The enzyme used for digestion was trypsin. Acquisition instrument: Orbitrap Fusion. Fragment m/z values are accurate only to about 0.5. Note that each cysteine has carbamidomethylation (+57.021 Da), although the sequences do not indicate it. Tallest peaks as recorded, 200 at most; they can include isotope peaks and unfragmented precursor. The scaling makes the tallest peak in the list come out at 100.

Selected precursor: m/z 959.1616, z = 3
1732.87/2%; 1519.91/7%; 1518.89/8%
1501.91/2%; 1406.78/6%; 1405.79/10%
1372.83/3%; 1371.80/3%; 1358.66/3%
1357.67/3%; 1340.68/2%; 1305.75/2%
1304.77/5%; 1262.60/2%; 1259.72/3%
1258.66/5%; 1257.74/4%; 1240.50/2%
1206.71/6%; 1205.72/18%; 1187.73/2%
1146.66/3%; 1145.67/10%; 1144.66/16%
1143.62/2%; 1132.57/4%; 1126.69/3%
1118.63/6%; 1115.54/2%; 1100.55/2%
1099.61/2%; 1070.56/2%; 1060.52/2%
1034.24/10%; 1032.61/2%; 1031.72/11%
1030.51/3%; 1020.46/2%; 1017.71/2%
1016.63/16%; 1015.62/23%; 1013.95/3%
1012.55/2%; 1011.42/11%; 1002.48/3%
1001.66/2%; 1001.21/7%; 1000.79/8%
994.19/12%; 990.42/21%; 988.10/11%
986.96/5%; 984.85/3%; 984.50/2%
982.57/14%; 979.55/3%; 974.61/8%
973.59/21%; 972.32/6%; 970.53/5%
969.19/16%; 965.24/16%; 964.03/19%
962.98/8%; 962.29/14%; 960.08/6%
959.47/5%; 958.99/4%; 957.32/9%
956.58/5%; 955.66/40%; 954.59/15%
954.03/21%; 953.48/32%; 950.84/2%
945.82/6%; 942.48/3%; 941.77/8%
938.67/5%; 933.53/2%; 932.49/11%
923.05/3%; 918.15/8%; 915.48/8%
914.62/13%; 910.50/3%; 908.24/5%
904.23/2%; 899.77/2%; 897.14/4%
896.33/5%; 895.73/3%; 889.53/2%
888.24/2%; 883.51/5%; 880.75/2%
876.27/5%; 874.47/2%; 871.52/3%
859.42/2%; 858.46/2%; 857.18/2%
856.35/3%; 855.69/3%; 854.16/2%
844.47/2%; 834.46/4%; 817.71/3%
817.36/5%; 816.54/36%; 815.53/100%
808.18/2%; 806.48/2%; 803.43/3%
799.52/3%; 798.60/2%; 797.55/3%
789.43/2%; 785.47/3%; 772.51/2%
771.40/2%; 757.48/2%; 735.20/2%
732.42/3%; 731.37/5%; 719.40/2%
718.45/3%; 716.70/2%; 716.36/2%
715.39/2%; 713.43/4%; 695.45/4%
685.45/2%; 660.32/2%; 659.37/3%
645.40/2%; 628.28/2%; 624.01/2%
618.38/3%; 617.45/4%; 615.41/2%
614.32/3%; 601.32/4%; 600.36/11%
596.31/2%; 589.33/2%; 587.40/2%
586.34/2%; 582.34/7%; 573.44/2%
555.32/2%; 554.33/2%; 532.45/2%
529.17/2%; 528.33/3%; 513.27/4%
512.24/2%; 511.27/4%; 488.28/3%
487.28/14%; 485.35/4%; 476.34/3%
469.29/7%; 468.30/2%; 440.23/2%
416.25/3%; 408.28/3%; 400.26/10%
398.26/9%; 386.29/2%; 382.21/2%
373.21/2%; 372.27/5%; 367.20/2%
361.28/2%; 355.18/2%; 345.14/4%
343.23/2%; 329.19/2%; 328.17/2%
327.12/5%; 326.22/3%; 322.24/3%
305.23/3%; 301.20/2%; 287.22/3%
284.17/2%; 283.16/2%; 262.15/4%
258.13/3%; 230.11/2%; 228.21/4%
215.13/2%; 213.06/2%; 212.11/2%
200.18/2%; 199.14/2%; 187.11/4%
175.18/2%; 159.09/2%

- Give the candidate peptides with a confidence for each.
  {"DAASAALMQNGIDVFNLETVPTPVVFR": "confident, 99%"}

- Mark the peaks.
  159.09	a2
187.11	b2
258.13	b3
305.23	y2-NH3
322.24	y2
345.14	b4
398.26	b5-H2O
416.25	b5
469.29	b6-H2O
487.28	b6
488.28	b6 iso1
582.34	b7-H2O
600.36	b7
601.32	b7 iso1
617.45	y5
713.43	b8-H2O
718.45	y6
719.40	y6 iso1
731.37	b8
732.42	b8 iso1
797.55	y7-H2O
815.53	y7
816.54	y7 iso1
914.62	y8
915.48	y8 iso1
953.48	prec-H2O+++
973.59	b10
974.61	b10 iso1
1015.62	y9
1016.63	y9 iso1
1030.51	b11
1143.62	b12
1144.66	y10
1145.67	y10 iso1
1257.74	y11
1258.66	b13
1259.72	b13 iso1
1357.67	b14
1371.80	y12
1372.83	y12 iso1
1518.89	y13
1519.91	y13 iso1

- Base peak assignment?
  At m/z 815.53 the ion is y7, which denotes the last 7 residues (PTPVVFR), charge 1+.

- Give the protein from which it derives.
  Phosphoglucomutase/phosphomannomutase alpha/beta/alpha domain I (Nmar_1447, A9A3T1), residues 52 to 78.